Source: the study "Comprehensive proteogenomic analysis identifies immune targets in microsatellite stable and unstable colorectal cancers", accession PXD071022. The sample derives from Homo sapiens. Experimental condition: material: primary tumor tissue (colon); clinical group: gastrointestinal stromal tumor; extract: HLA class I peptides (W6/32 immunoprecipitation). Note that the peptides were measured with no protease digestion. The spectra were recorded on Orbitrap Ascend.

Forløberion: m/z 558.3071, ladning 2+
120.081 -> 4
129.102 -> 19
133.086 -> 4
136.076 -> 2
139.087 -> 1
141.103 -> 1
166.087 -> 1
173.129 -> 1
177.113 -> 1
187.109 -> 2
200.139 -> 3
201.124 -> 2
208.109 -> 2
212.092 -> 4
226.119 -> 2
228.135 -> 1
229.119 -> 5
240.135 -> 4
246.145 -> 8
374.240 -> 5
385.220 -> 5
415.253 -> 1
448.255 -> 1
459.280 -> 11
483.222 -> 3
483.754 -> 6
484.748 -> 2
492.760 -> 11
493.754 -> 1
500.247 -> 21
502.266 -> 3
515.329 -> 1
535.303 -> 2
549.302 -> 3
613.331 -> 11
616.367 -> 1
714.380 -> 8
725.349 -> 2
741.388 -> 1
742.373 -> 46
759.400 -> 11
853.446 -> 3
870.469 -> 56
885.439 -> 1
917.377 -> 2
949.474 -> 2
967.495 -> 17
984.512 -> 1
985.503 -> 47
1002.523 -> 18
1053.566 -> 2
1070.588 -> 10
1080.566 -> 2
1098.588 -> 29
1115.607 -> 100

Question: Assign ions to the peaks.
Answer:
| m/z | ion |
|---|---|
| 246.145 | y(2) |
| 374.240 | y(3) |
| 616.367 | y(5) |
| 385.220 | b(3) |
| 500.247 | b(4) |
| 613.331 | b(5) |
| 742.373 | b(6) |
| 870.469 | b(7) |
| 984.512 | b(8) |
| 492.760 | b(8)(2+) |
| 228.135 | y(2)-H2O |
| 229.119 | y(2)-NH3 |
| 483.222 | b(4)-NH3 |
| 725.349 | b(6)-NH3 |
| 853.446 | b(7)-NH3 |
| 483.754 | b(8)-H2O(2+) |
| 714.380 | a(6) |
| 549.302 | p-H2O(2+) |
| 1115.607 | p |

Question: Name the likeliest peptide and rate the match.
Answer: RIDDLEKNI, probability 99%

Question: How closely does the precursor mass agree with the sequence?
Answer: We calculate m/z 558.3064, so the error is +1.3 ppm.